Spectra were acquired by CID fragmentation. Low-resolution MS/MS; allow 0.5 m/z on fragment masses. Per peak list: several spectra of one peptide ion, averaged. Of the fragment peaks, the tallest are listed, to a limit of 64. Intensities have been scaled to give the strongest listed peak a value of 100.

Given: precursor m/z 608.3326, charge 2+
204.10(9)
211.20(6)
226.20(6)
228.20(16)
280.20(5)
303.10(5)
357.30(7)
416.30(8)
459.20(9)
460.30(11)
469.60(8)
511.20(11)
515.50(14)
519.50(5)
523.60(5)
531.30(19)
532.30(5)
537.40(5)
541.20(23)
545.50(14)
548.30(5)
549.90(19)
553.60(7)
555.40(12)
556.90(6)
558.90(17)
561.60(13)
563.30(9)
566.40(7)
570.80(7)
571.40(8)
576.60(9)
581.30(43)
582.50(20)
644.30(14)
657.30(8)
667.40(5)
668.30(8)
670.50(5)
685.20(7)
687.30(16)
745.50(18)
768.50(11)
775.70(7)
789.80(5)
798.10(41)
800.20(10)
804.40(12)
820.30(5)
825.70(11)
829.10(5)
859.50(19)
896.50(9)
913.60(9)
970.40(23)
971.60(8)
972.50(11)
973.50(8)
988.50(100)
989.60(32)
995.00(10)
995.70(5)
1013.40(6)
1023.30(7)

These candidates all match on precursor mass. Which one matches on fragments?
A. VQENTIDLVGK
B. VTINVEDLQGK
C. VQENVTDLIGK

Answer: A (VQENTIDLVGK).

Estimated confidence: confident, 99%
Ions assigned:
- 988.50: y9
- 989.60: y9 13C
- 531.30: y5
- 859.50: y8
- 549.90: y10-H2O(2+)
- 745.50: y7
- 558.90: y10(2+)
- 228.20: b2
- 644.30: y6
- 896.50: b8-NH3
- 204.10: y2
- 913.60: b8
- 416.30: y4
- 668.30: b6-NH3
- 357.30: b3
- 211.20: b2-NH3
- 303.10: y3
- 532.30: y5 13C
- 667.40: b6-H2O